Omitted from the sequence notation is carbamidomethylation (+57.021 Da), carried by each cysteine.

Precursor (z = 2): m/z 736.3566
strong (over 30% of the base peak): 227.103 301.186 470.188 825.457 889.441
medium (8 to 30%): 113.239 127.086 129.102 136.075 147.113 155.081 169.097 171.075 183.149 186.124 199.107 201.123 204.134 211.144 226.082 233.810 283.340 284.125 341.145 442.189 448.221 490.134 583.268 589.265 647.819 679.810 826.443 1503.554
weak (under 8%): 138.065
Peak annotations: internal PG-CO = 127.086, y1-H2O = 129.102, y1 = 147.113, internal PG = 155.081, a2 = 183.149, y2-H2O = 186.124, internal PE-CO = 199.107, internal SI = 201.123, y2 = 204.134, b2 = 211.144, internal PE = 227.103, internal EPG = 284.125, y3 = 301.186, internal PEN = 341.145, y4 = 448.221, internal PENE = 470.188, b5 = 583.268, internal PGSSIM(ox) = 589.265, y13-CH4SO²⁺ = 647.819, y13²⁺ = 679.810, y9 = 889.441
Leading candidate: IPENEPGSSIM(ox)PGK
Match probability: 60%
Other possibilities: LPENEPGSSIM(ox)PGK (40%)
Leucine and isoleucine cannot be told apart here.
Observed mass: 1470.699 Da

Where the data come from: Peptides were generated by digestion with trypsin. The instrument in this experiment was Q Exactive; ions were fragmented by HCD.